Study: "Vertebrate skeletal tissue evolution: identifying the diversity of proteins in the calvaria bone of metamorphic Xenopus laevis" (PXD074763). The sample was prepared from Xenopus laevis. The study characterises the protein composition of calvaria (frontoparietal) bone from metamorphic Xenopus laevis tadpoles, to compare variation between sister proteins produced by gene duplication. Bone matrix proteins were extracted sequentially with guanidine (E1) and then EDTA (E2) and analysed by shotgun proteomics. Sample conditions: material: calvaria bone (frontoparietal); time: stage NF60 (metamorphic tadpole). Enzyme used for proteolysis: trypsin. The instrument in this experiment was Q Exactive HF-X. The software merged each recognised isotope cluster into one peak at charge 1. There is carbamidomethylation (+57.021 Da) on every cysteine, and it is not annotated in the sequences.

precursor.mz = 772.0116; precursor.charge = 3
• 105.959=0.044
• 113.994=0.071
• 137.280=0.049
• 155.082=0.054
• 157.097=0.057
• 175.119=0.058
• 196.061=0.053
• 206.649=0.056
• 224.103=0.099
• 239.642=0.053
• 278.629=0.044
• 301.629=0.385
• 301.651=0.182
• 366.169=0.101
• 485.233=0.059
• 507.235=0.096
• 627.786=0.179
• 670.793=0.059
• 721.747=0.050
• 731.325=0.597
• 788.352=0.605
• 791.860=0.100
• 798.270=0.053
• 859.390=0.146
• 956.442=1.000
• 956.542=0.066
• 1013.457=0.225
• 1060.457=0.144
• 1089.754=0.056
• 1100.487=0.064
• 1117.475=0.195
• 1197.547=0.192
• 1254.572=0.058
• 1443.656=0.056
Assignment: no peptide assigned